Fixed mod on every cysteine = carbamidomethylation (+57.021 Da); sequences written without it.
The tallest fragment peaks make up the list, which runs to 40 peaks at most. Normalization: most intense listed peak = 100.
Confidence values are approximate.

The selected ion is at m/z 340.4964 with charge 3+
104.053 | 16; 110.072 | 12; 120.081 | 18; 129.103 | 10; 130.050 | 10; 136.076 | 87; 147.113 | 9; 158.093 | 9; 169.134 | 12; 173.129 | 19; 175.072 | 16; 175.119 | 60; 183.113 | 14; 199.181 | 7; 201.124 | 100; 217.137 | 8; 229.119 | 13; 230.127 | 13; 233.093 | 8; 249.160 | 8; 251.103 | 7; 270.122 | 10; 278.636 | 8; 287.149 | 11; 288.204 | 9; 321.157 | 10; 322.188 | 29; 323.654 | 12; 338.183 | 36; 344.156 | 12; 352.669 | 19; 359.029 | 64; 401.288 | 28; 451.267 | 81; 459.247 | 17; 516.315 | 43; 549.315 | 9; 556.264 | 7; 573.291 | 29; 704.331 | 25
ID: DSIMNHFR
Chance of being right: 98%
Mass error: +1.9 ppm; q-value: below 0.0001; Neutral mass: 1018.467 Da; Order not fixed by the main ion series: D1-I3
Assignments: y1 = 175.119, y2 = 322.188, y3 = 459.247, y3 2+ = 230.127, y4 = 573.291, y4 2+ = 287.149, y5 = 704.331, y5 2+ = 352.669, y1-NH3 = 158.093, y4-NH3 = 556.264, y4-NH3 2+ = 278.636, y5-NH3 2+ = 344.156, a2 = 175.072, immonium M = 104.053, immonium H = 110.072, immonium F = 120.081

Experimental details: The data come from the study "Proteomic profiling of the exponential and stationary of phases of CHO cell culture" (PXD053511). Taxonomy: Cricetulus griseus. Experimental condition: strain: CHO-K1GS (non-antibody producing); material: cell pellet; medium: CD FortiCHO with 4 mM L-glutamine; treatment: cycloheximide before harvest; dose: 100 µg/ml for 5 min; time: 96 h (exponential phase). Protease for the digest: trypsin. Tandem mass spectra were obtained on Orbitrap Eclipse by means of HCD fragmentation.